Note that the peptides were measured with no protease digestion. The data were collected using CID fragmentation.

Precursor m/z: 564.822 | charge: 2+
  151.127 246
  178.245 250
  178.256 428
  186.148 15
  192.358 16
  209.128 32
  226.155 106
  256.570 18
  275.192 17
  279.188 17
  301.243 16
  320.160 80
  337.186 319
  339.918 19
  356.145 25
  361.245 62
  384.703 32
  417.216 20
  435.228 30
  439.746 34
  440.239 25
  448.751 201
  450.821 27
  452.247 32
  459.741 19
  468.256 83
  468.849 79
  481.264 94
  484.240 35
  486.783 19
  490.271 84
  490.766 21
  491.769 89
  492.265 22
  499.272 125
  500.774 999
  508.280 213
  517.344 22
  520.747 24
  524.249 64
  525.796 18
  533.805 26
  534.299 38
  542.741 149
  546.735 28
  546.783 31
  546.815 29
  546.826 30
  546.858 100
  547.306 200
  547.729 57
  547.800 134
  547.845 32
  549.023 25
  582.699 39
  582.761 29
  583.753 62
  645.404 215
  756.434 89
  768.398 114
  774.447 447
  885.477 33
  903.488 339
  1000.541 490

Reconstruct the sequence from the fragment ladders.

A precursor at m/z 564.822 with charge 2+ means a neutral mass of 1127.629 Da.

Stepping through the y ions from the C-terminus, beginning from water plus a proton (19.018):
y ion 361.245: +342.227 = a gap (residues unknown)
y ion 517.344: +156.099 = R
y ion 645.404: +128.060 = Q
y ion 774.447: +129.043 = E
y ion 903.488: +129.041 = E
y ion 1000.541: +97.053 = P
From the final y ion to the full peptide (MH+): 128.10 = K

b-ion series, N-terminus onward, starting at 1.007 (a proton):
b2 226.155: +225.148 = tentatively K + P, order unknown
b4 484.240: +258.085 = a gap consistent with E + E
b6 768.398: +284.158 = tentatively Q + R, order unknown
MH+ less water exceeds the last b ion by 342.23, corresponding to a gap (residues unknown)

These steps get as far as KPEEQR(342.227 Da), leaving the gaps open.

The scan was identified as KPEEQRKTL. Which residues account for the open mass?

342.227 = KTL (calculated 342.227)
Total: 1127.630 Da calculated, 1127.629 Da from the precursor.

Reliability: 0.99
Interpreted peaks: 209.128 b2-NH3 | 226.155 b2 | 337.186 b3-H2O | 356.145 PEE internal | 361.245 y3 | 384.703 b6++ | 439.746 b7-H2O++ | 440.239 b7-NH3++ | 448.751 b7++ | 452.247 y7++ | 484.240 b4 | 490.271 b8-H2O++ | 490.766 b8-NH3++ | 491.769 y8-H2O++ | 492.265 y8-NH3++ | 499.272 b8++ | 500.774 y8++ | 517.344 y4 | 645.404 y5 | 756.434 y6-H2O | 768.398 b6 | 774.447 y6 | 885.477 y7-H2O | 903.488 y7 | 1000.541 y8